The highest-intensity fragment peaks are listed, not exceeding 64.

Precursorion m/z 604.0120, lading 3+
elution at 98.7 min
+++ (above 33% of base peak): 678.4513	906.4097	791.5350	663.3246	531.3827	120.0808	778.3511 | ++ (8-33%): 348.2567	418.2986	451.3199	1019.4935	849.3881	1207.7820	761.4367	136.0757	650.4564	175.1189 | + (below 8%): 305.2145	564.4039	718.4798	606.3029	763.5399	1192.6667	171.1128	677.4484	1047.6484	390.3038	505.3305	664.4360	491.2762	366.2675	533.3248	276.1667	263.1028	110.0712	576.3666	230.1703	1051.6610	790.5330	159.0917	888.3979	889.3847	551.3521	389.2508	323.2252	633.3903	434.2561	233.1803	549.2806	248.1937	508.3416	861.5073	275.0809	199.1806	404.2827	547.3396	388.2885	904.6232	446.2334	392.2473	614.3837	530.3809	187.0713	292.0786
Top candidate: [+304.2071]-LLFLLGADGGC[+57.0215]ITR [99%]
Elemental formula: C75[13C]7H137N19[15N]2O22S
Calculated mass: 1809.0143 Da
Mass error: -0.1 ppm
Backbone bonds with an ion: 13 of 13
Protein's organism: Rattus norvegicus
Fragment annotation:
mz,ion
175.1189,y(1) +R
276.1667,y(2) +T
389.2508,y(3) +I
549.2806,y(4) +C[+57.0215]
606.3029,y(5) +G
663.3246,y(6) +G
778.3511,y(7) +D
849.3881,y(8) +A
906.4097,y(9) +G
1019.4935,y(10) +L
418.2986,b(1) +[+304.2071]-L
531.3827,b(2) +L
678.4513,b(3) +F
791.5350,b(4) +L
904.6232,b(5) +L
888.3979,y(9)-H2O
889.3847,y(9)-NH3
390.3038,a(1)
650.4564,a(3)
763.5399,a(4)
171.1128,internal LG
187.0713,internal AD
275.0809,internal GGC[+57.0215]
120.0808,imm(F)
305.2145,cleaved tag

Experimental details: Species of origin: Rattus norvegicus. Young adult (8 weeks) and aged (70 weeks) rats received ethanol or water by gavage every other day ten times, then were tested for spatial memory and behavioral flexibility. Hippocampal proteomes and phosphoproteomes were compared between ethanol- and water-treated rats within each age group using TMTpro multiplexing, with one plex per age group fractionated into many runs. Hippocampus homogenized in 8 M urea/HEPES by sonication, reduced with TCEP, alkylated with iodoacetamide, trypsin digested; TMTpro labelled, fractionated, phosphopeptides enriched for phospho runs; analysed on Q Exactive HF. The proteins had been digested by trypsin. Run on Q Exactive HF.